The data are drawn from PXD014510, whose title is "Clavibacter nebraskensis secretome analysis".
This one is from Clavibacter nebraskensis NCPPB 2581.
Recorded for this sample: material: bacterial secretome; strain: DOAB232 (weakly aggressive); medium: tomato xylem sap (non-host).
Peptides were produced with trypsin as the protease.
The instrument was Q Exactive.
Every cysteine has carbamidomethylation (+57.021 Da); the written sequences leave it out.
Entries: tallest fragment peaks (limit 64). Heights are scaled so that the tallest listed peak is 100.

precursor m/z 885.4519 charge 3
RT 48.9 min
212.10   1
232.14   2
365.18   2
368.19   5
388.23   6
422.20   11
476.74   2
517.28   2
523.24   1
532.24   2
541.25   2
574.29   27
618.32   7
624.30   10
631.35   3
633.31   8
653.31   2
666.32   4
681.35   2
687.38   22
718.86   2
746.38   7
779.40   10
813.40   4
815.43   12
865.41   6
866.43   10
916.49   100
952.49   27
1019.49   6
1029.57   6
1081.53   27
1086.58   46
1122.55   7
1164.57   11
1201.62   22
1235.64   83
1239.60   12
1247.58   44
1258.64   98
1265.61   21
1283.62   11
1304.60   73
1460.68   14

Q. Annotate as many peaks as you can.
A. 232.14 [y2 +GR]; 388.23 [y4 +GV]; 517.28 [y5 +E]; 574.29 [y6 +G]; 687.38 [y7 +L]; 815.43 [y8 +Q]; 916.49 [y9 +T]; 1029.57 [y10 +I]; 1086.58 [y11 +G]; 1201.62 [y12 +D]; 1258.64 [y13 +G]; 1235.64 [y26++]; 666.32 [b7]; 779.40 [b8 +L]; 866.43 [b9 +S]; 1081.53 [b12 +SGA]; 1283.62 [b14 +TT]; 813.40 [b18++]; 1164.57 [b13-H2O]; 1265.61 [b14-H2O]; 633.31 [b14-H2O++]

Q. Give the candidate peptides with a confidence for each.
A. LADGATHLSSGATTLGDGITQLGEGVGR - secure, 99%

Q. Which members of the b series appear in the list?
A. b7, b8, b9, b12, b14 and b18.

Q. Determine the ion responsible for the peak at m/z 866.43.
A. The peak at m/z 866.43 comes from b9, that is, the first 9 residues (LADGATHLS), charge 1+.

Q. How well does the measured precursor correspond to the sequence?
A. Calculated m/z: 885.4509; error: +1.2 ppm.

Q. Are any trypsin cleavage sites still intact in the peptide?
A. None.